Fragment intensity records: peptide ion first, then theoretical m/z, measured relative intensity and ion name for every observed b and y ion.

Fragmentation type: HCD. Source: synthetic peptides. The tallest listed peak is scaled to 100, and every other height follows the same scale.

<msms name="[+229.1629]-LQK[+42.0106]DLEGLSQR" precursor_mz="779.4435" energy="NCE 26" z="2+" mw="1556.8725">
<peak_mz>175.119 303.178 343.254 390.210 435.268 471.313 499.790 503.294 544.291 560.315 584.842 641.418 689.358 756.445 802.442 869.529 917.469 998.572 1055.593 1087.574 1168.677 1215.633 1255.710 1383.768</peak_mz>
<h>59.0 11.0 70.0 15.0 2.0 30.0 2.0 4.0 3.0 65.0 2.0 15.0 9.0 100.0 72.0 10.0 9.0 24.0 11.0 5.0 8.0 9.0 2.0 3.0</h>
<label>"y1" "y2" "b1" "y3" "b5^2" "b2" "b6^2" "y4" "y9^2" "y5" "b8^2" "b3" "y6" "b4" "y7" "b5" "y8" "b6" "b7" "y9" "b8" "y10" "b9" "b10"</label>
</msms>

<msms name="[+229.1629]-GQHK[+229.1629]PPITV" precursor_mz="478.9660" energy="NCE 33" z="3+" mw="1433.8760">
<peak_mz>110.071 118.086 219.134 276.658 415.250 429.271 442.294 455.287 503.814 526.324 552.309 608.882 659.406</peak_mz>
<h>4.0 1.0 6.0 3.0 4.0 3.0 1.0 100.0 5.0 23.0 4.0 7.0 2.0</h>
<label>"immonium H" "y1" "y2" "b3^2" "b2" "y4" "y6^2" "b4^2" "b5^2" "y5" "b3" "b7^2" "b8^2"</label>
</msms>

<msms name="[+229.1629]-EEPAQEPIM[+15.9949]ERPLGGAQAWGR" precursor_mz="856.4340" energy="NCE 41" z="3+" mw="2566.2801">
<peak_mz>175.119 232.140 359.213 418.220 488.255 489.257 506.770 584.820 585.308 617.315 649.342 656.345 688.353 745.374 784.404 802.395 913.446 915.480 1010.499 1012.532 1123.583</peak_mz>
<h>41.0 13.0 69.0 11.0 100.0 33.0 4.0 14.0 23.0 4.0 6.0 35.0 4.0 5.0 32.0 17.0 41.0 10.0 7.0 49.0 4.0</h>
<label>"y1" "y2" "b1" "y3" "b2" "y4" "y10^2" "y11^2" "b3" "y5" "y12^2" "b4" "y6" "y7" "b5" "y8" "b6" "y9" "b7" "y10" "b8"</label>
</msms>

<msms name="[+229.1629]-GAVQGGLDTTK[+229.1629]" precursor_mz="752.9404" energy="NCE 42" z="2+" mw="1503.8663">
<peak_mz>287.192 358.229 376.276 457.297 477.323 578.371 585.356 642.377 693.398 699.399 806.482 812.483 863.504 920.525 927.510 1028.557 1048.584 1129.605 1147.652 1218.689</peak_mz>
<h>39.0 100.0 43.0 57.0 21.0 50.0 34.0 14.0 13.0 19.0 4.0 7.0 5.0 17.0 28.0 4.0 6.0 2.0 5.0 2.0</h>
<label>"b1" "b2" "y1" "b3" "y2" "y3" "b4" "b5" "y4" "b6" "y5" "b7" "y6" "y7" "b8" "b9" "y8" "b10" "y9" "y10"</label>
</msms>

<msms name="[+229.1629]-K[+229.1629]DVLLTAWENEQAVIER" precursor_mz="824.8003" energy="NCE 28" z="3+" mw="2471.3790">
<peak_mz>175.119 294.218 304.162 351.731 401.265 417.246 457.807 514.349 516.314 564.873 587.351 600.392 637.312 693.431 702.455 715.410 723.355 757.953 801.523 814.974 844.452 879.496 914.608 943.525 958.495 979.043 1027.692 1028.578 1085.120 1087.538 1128.739 1149.641 1199.776 1273.617 1344.654 1445.702 1558.786 1770.938</peak_mz>
<h>14.0 3.5 9.3 33.7 18.6 20.9 33.7 61.6 9.3 58.2 12.8 100.0 7.0 36.0 2.3 15.1 2.3 48.8 3.5 14.0 11.6 18.6 4.7 10.5 31.4 12.8 8.1 9.3 3.5 27.9 3.5 7.0 9.3 25.6 11.6 9.3 3.5 2.3</h>
<label>"y1" "b1^2" "y2" "b2^2" "b3^2" "y3" "b4^2" "b5^2" "y4" "b6^2" "y5" "b7^2" "y10^2" "b8^2" "b2" "y6" "y12^2" "b9^2" "b3" "b10^2" "y7" "b11^2" "b4" "b12^2" "y8" "b13^2" "b5" "b14^2" "b15^2" "y9" "b6" "b16^2" "b7" "y10" "y11" "y12" "y13" "y15"</label>
</msms>

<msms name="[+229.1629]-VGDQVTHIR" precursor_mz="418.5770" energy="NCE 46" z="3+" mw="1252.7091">
<peak_mz>175.119 213.135 263.658 288.203 329.239 386.260 425.262 501.287 526.310 625.378 629.346</peak_mz>
<h>45.0 13.0 1.0 25.0 25.0 27.0 16.0 100.0 20.0 3.0 13.0</h>
<label>"y1" "y3^2" "y4^2" "y2" "b1" "b2" "y3" "b3" "y4" "y5" "b4"</label>
</msms>